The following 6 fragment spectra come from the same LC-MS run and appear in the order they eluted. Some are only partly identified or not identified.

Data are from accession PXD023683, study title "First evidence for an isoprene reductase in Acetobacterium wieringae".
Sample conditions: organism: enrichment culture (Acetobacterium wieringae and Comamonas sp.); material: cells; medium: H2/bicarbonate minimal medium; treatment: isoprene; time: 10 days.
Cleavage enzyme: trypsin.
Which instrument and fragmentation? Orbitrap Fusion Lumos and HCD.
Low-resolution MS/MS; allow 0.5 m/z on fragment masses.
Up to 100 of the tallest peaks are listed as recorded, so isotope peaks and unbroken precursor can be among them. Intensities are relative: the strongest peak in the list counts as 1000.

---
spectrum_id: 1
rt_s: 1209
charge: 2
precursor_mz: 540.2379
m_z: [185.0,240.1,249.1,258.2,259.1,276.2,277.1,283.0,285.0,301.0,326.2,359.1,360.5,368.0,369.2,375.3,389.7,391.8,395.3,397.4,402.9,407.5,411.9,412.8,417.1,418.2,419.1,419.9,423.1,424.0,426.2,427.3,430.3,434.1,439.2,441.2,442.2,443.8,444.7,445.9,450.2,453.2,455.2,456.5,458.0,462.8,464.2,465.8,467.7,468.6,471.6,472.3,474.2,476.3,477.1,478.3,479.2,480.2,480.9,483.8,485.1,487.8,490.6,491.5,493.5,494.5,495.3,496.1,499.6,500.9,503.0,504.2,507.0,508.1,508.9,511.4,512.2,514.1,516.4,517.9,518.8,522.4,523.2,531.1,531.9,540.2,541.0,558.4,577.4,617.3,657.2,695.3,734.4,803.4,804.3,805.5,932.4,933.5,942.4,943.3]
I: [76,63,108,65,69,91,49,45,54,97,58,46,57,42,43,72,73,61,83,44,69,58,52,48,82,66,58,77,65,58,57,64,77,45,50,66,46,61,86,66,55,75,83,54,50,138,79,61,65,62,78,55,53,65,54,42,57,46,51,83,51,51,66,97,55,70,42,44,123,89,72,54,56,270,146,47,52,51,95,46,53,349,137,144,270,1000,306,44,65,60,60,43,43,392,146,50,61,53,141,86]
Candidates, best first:
1. M[Oxidation]EGENQVEK	fairly confident, 85%
Monoisotopic mass: 1078.4601 Da | Error: +1.1 ppm | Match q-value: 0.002 | Stretches of unproven order: G3-E4, N5-Q6, E8-K9
Peak annotations: 249.1: a2, 276.2: y2, 375.3: y3, 531.1: p-H2O++, 617.3: y5, 803.4: y7, 932.4: y8

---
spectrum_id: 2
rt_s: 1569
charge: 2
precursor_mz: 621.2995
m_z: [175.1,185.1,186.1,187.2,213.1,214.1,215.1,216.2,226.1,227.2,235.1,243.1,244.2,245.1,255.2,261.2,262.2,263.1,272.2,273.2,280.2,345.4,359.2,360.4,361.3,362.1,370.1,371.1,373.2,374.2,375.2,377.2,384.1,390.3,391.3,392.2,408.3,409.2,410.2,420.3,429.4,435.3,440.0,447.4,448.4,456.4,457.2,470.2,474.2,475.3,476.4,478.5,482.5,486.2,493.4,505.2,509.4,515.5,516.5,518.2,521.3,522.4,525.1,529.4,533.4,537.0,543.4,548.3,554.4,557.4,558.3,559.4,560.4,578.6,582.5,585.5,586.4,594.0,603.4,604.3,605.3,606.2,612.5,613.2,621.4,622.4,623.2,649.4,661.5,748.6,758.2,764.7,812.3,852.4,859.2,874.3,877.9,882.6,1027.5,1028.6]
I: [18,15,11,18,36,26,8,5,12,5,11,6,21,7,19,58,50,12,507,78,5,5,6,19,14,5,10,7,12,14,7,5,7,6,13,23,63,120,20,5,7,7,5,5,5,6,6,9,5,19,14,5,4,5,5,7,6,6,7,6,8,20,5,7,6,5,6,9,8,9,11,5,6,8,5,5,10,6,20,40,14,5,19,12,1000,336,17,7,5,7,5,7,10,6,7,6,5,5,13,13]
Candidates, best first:
1. DRGYLYSDPR	doubtful, 25%
2. LAADGSDHTGAAR	doubtful, 5%
The evidence is split between these peptides.
Peak annotations (top candidate): 175.1: y1, 244.2: a2, 272.2: y2 or b2, 475.3: b4-NH3, 612.5: p-H2O++

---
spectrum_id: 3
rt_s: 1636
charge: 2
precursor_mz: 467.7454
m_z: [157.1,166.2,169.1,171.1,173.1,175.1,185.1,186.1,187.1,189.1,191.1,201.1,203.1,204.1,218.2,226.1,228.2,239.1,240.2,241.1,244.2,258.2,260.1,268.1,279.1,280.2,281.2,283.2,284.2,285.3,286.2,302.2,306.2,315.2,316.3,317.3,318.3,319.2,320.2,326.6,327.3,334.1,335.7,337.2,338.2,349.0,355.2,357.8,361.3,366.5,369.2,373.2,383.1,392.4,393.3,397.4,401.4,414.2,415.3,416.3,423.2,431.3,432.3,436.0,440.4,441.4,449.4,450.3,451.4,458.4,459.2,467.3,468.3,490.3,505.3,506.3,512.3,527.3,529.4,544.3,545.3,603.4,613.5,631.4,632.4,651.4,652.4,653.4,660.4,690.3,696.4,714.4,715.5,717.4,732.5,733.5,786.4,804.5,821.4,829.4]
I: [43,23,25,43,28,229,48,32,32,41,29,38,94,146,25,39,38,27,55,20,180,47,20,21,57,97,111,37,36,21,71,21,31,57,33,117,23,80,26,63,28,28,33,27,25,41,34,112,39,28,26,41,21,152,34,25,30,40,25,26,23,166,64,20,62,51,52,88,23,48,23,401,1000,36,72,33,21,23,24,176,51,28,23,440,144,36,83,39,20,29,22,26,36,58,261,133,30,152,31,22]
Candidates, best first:
1. DSTSLNLGK	fairly confident, 95%
Monoisotopic mass: 933.4767 Da | Error: -0.5 ppm | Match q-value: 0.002 | Stretches of unproven order: D1-S2, G8-K9
Peak annotations: 175.1: a2, 185.1: b2-H2O, 203.1: b2, 204.1: y2, 286.2: b3-H2O, 317.3: y3, 373.2: b4-H2O, 431.3: y4, 432.3: y4 iso1, 544.3: y5, 545.3: y5 iso1, 613.5: y6-H2O, 631.4: y6, 632.4: y6 iso1, 715.5: y7-NH3, 732.5: y7, 733.5: y7 iso1

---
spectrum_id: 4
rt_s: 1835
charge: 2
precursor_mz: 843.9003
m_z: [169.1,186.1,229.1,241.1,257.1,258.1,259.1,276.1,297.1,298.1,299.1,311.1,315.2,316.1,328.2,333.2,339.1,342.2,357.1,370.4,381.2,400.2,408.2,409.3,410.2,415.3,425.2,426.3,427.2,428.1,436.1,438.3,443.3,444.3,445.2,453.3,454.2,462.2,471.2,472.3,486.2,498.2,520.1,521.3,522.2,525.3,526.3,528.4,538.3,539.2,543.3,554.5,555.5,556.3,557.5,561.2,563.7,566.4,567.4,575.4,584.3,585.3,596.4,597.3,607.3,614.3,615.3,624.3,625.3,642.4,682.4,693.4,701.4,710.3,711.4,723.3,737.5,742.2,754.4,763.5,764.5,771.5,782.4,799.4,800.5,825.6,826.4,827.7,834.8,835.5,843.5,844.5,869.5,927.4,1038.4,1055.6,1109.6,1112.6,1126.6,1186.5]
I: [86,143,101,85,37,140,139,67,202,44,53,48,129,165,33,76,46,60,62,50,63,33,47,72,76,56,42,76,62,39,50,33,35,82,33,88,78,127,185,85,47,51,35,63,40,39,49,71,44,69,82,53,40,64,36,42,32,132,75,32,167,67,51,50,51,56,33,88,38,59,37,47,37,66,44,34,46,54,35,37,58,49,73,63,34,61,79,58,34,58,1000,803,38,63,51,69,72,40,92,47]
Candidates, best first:
1. ELNNIGSAQQAVEGQE	confident, 99%
Monoisotopic mass: 1685.7857 Da | Error: +0.2 ppm | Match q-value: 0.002 | Stretches of unproven order: E1-N3, G6-A8, Q15-E16
Peak annotations: 276.1: y2, 333.2: y3, 339.1: b3-H2O, 357.1: b3, 443.3: a4, 453.3: b4-H2O, 462.2: y4, 471.2: b4, 561.2: y5, 584.3: b5, 585.3: b5 iso1, 614.3: y6-H2O, 710.3: b7-H2O, 771.5: a8, 799.4: b8, 800.5: b8 iso1, 834.8: p-H2O++, 927.4: b9, 1055.6: b10, 1126.6: b11

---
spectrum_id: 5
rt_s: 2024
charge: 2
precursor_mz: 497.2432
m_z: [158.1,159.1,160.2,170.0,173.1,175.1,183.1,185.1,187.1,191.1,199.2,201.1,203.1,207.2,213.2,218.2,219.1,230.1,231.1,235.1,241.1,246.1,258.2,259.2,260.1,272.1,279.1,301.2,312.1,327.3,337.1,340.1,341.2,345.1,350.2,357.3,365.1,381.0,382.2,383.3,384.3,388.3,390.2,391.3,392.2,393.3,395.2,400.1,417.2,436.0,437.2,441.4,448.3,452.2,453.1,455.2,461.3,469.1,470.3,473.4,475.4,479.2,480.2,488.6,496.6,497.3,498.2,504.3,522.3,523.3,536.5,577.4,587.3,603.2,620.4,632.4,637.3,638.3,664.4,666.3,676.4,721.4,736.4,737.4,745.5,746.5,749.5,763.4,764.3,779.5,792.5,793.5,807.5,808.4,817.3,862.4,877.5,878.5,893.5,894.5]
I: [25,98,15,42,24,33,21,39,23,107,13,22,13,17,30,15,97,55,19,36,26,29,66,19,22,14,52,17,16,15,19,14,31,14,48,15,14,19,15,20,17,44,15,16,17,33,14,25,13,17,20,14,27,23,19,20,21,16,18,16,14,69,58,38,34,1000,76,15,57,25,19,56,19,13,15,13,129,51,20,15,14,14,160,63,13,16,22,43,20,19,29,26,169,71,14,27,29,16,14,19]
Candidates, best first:
1. WAVDEFAR	confident, 99%
Monoisotopic mass: 992.4716 Da | Error: +0.3 ppm | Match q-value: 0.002 | Stretches of unproven order: none
Peak annotations: 158.1: y1-NH3, 175.1: y1, 230.1: a2, 246.1: y2, 258.2: b2, 357.3: b3, 393.3: y3, 504.3: y4-H2O, 522.3: y4, 523.3: y4 iso1, 637.3: y5, 638.3: y5 iso1, 736.4: y6, 737.4: y6 iso1, 807.5: y7, 808.4: y7 iso1

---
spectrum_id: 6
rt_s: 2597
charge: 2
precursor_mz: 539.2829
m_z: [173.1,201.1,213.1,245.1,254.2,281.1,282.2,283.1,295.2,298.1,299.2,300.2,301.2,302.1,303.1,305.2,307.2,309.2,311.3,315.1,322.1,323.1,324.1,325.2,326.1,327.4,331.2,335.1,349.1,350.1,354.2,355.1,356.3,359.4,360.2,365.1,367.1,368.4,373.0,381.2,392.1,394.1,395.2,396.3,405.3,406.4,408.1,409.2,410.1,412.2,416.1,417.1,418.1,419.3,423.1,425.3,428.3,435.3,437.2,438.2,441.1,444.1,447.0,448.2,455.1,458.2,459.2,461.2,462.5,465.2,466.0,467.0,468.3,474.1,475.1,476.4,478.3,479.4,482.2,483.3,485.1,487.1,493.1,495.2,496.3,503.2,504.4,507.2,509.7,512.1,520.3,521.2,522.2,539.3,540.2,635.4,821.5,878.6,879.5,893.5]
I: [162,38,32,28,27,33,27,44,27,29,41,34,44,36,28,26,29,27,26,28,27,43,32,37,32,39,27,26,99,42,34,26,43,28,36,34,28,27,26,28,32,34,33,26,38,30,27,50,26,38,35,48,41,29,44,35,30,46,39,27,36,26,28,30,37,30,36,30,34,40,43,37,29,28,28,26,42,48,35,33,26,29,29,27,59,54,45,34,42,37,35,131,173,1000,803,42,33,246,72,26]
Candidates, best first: unknown